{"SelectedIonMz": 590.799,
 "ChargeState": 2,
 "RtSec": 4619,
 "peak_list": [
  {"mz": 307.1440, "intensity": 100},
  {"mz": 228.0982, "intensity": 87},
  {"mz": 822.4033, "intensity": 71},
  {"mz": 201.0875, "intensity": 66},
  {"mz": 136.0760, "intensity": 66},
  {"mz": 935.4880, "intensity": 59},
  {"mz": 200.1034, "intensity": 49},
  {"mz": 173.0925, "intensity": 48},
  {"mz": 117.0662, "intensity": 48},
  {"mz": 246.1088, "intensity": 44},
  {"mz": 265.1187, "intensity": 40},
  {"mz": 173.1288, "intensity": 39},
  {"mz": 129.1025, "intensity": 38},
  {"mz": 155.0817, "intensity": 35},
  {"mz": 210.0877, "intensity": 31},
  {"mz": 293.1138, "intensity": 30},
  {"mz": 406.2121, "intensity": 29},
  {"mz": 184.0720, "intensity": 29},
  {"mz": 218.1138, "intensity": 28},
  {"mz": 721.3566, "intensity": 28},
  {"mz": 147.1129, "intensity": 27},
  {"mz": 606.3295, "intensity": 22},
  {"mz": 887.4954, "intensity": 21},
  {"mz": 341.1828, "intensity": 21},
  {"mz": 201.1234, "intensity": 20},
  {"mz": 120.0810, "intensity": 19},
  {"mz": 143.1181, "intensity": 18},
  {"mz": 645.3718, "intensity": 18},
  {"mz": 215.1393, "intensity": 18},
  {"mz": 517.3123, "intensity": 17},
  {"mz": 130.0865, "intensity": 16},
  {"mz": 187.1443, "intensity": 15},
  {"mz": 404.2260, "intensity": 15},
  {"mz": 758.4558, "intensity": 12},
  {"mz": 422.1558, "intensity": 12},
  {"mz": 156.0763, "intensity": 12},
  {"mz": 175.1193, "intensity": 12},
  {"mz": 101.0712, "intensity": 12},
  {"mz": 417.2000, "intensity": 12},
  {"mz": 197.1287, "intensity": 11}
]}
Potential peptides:
* [Carbamidomethyl]-STLTDSLVC[Carbamidomethyl]K, probability 70%
Neutral mass: 1179.583 Da
Peak assignments: {"y1": 147.1129, "y2": 307.1440, "y3": 406.2121, "y5": 606.3295, "y6": 721.3566, "y7": 822.4033, "y8": 935.4880, "b2": 246.1088, "y1-H2O": 129.1025, "y1-NH3": 130.0865, "b2-H2O": 228.0982, "b3-H2O": 341.1828, "a1": 117.0662, "a2": 218.1138, "int(SL-CO)": 173.1288, "int(TL-CO)": 187.1443, "int(TL-H2O)": 197.1287, "int(SL)": 201.1234, "int(TL)": 215.1393, "int(LTDS)": 417.2000}

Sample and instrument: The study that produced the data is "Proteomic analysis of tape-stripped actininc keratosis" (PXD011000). organism=Homo sapiens. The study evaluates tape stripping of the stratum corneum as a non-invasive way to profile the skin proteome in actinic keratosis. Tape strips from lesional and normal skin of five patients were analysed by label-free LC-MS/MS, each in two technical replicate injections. Recorded for this sample: material: skin stratum corneum (tape strip); clinical group: actinic keratosis lesion. Enzyme: trypsin. These are HCD spectra acquired on Q Exactive.